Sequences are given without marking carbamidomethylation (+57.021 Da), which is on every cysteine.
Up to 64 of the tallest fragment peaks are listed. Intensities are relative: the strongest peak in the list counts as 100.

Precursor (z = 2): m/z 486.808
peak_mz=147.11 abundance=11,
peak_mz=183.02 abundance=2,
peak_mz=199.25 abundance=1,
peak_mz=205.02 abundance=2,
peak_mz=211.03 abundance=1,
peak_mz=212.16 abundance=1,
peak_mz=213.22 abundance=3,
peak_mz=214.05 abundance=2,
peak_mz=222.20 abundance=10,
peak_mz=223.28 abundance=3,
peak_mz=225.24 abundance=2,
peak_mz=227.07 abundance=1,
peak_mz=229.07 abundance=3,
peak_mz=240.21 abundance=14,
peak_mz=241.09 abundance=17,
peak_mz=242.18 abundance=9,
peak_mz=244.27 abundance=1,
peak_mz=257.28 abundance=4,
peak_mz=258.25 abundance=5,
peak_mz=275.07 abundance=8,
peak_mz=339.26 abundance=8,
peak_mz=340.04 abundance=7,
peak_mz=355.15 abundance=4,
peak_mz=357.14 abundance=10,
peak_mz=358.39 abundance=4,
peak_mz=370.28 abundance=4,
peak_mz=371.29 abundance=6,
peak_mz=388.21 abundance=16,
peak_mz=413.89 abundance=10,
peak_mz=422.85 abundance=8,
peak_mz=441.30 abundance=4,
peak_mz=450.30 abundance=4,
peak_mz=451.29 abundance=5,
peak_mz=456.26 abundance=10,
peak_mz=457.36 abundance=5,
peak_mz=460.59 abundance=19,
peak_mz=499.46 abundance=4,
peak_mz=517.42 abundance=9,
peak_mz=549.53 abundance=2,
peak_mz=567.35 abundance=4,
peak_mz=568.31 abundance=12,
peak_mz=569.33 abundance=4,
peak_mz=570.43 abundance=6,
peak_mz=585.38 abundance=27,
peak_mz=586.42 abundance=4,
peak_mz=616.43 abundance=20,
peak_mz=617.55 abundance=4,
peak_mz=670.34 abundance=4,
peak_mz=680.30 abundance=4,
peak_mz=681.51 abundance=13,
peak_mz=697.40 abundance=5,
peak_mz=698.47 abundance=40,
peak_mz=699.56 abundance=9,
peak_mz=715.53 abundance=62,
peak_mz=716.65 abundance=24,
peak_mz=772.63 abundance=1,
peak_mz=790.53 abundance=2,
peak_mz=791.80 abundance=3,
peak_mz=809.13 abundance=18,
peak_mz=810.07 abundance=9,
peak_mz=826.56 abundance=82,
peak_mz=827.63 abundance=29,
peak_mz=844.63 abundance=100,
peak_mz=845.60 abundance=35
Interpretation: KEVVQ[Deamidated]LKK, probability 0.99
PTMs: deamidation on Q5; Chemical formula: C44H81N11O13; Bond coverage: 7 of 7; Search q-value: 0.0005; Source protein: Small ribosomal subunit protein uS2 (rpsB, P21464); Protein positions: 132-139; Taxon: Bacillus subtilis
Marked peaks: 147.11 y1; 240.21 b2-H2O; 241.09 b2-NH3; 257.28 y2-H2O; 339.26 b3-H2O; 357.14 b3; 370.28 y3-H2O; 371.29 y3-NH3; 388.21 y3; 413.89 b7^2 or y7-H2O^2; 422.85 y7^2; 456.26 b4; 517.42 y4; 567.35 b5-H2O; 568.31 b5-NH3; 569.33 b5-NH3+i; 585.38 b5; 586.42 b5+i; 616.43 y5; 617.55 y5+i; 681.51 b6-NH3; 698.47 b6; 699.56 b6+i; 715.53 y6; 716.65 y6+i; 826.56 b7; 827.63 b7+i; 844.63 y7; 845.60 y7+i

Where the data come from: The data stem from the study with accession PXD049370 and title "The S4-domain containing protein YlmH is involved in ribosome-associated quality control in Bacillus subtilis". The sample under study is from Bacillus subtilis subsp. subtilis str. 168. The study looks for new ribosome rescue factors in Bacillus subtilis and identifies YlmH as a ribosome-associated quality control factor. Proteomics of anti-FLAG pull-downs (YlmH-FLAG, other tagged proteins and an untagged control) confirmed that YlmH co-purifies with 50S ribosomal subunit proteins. The sample: strain: 168; material: cells; medium: LB; extract: anti-FLAG affinity pull-down, in-gel tryptic digest. Protein digestion was performed with trypsin. Data acquired on Q Exactive Plus. The fragment scans are low resolution (about ±0.5 m/z).